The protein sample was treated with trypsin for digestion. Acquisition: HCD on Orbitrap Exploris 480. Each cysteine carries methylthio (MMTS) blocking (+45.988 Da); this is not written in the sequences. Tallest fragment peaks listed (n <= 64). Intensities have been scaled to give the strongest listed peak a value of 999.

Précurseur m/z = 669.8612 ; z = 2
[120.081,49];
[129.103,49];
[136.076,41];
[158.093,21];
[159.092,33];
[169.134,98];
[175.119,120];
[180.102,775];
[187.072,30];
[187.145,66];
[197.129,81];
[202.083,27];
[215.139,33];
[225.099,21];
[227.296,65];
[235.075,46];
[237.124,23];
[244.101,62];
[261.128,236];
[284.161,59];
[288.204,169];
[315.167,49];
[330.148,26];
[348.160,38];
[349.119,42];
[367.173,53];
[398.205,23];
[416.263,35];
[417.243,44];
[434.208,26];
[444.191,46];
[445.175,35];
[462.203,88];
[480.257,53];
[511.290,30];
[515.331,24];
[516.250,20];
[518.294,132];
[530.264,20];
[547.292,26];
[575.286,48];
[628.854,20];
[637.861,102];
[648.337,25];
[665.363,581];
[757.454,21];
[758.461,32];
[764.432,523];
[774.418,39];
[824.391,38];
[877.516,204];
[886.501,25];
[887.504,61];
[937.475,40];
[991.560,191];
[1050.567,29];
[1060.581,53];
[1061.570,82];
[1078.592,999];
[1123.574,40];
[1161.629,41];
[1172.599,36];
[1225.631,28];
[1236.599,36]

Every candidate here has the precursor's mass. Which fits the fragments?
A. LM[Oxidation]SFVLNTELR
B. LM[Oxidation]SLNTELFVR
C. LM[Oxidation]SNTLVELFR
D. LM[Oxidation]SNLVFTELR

Answer: D (LM[Oxidation]SNLVFTELR).

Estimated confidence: almost certain, 99%
Interpreted peaks: 120.081 immonium F | 158.093 y1-NH3 | 175.119 y1 | 197.129 b2-CH4SO | 202.083 internal SN | 235.075 internal M[Oxidation]S | 261.128 b2 | 284.161 b3-CH4SO | 288.204 y2 | 315.167 internal SNL | 330.148 b3-H2O | 348.160 b3 | 349.119 internal M[Oxidation]SN | 398.205 b4-CH4SO | 417.243 y3 | 434.208 a4 | 444.191 b4-H2O | 445.175 b4-NH3 | 462.203 b4 | 511.290 b5-CH4SO | 518.294 y4 | 547.292 a5 | 575.286 b5 | 637.861 prec-CH4SO(2+) | 648.337 y5-NH3 | 665.363 y5 | 764.432 y6 | 877.516 y7 | 991.560 y8 | 1060.581 y9-H2O | 1061.570 y9-NH3 | 1078.592 y9 | 1161.629 y10-CH4SO | 1225.631 y10